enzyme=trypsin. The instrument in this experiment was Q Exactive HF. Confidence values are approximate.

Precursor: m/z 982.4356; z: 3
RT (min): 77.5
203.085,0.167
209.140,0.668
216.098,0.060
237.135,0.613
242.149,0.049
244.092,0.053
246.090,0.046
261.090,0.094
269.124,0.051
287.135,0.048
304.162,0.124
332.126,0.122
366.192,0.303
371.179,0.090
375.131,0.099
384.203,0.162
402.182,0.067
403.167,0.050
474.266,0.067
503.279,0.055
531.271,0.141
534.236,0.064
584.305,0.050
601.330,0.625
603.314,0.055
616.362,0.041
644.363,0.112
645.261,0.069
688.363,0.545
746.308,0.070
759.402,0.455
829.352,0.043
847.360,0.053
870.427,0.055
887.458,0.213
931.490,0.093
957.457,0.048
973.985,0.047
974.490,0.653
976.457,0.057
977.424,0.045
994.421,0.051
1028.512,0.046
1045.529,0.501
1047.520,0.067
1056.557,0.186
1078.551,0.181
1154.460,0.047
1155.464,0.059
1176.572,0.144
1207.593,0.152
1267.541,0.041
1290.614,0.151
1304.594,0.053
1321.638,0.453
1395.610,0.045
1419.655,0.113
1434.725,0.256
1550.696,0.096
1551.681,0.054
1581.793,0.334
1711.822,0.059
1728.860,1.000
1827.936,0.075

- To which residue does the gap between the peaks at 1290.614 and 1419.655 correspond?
  The step is 129.041; glutamate (E) has residue mass 129.043 and matches it.

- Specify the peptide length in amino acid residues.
  Residues: 27.

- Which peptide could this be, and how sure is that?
  AMEAGGQTTFC(+57.02)LQMENMASQASPSIER
Probability correct: 99%

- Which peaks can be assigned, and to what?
  y2 at 304.162 | y5 at 601.330 | y6 at 688.363 | y7 at 759.402 | y8 at 887.458 | y9 at 974.490 | y10 at 1045.529 | y11 at 1176.572 | y12 at 1290.614 | y13 at 1419.655 | y14 at 1550.696 | b2 at 203.085 | b3 at 332.126 | b4 at 403.167 | b7 at 645.261 | b8 at 746.308 | b9 at 847.360 | b10 at 994.421 | b11 at 1154.460 | b12 at 1267.541 | b13 at 1395.610 | y2-NH3 at 287.135 | y5-NH3 at 584.305 | y8-NH3 at 870.427 | y9-NH3 at 957.457 | y10-NH3 at 1028.512 | b9-H2O at 829.352 | int(SQ) at 216.098 | int(LQ) at 242.149 | int(EN) at 244.092 | int(NM) at 246.090 | int(ME) at 261.090 | int(MEN) at 375.131 | int(C(+57.02)LQ) at 402.182 | b11 M+1 at 1155.464